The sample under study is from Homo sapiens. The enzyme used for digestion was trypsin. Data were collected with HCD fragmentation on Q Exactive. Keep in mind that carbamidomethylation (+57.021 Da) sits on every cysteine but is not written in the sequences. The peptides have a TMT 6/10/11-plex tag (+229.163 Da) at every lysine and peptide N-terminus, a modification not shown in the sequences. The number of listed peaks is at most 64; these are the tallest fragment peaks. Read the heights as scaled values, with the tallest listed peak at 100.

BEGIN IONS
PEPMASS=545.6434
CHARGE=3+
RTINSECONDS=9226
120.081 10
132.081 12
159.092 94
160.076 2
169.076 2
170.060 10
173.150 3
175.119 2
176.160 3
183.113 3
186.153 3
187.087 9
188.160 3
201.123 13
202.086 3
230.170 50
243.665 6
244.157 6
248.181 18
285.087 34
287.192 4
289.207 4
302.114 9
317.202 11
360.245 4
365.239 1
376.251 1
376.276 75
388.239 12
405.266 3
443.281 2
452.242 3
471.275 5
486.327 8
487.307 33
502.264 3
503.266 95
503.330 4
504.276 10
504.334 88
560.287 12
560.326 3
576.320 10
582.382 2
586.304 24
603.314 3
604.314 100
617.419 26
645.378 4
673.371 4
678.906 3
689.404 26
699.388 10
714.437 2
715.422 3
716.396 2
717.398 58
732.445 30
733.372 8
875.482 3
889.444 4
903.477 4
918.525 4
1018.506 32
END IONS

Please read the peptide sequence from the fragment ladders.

The neutral mass calculated from the precursor m/z 545.6434 and charge 3+ is 1633.908 Da.

Stepping through the y ions from the C-terminus, beginning from water plus a proton (19.018):
y1 376.276: +357.258 = K(+229.16)
y2 504.334: +128.058 = Q
y3 617.419: +113.085 = L/I
y4 732.445: +115.026 = D
y5 918.525: +186.080 = W
Gap from the last y ion to MH+: 716.39 = a stretch of undetermined residues

b series, read from the N-terminus, starting from a proton (1.007):
b1 317.202: +316.195 = S with the terminal +229.16
b2 388.239: +71.037 = A
b3 503.266: +115.027 = D
b4 604.314: +101.048 = T
b5 717.398: +113.084 = L/I
b6 903.477: +186.079 = W
b7 1018.506: +115.029 = D
From the final b ion to the full peptide (MH+, water subtracted): 598.40 = a stretch of undetermined residues

Spectrum assigned to SADTLWDIQK (calc. 1633.908 Da). The masses do not tell L from I, so that choice is not read from the ladders.

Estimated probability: 0.99
Fragment annotation:
604.31,b_4
503.27,b_3
159.09,immonium W
504.33,y_2
376.28,y_1
717.40,b_5
230.17,intact tag
487.31,y_2-NH3
1018.51,b_7
732.45,y_4
689.40,a_5
617.42,y_3
586.30,b_4-H2O
388.24,b_2
317.20,b_1
699.39,b_5-H2O
576.32,a_4
302.11,internal WD
486.33,y_2-H2O
244.16,y_2-NH3²⁺
903.48,b_6
289.21,a_1
360.25,a_2
918.53,y_5
875.48,a_6
715.42,y_4-NH3
714.44,y_4-H2O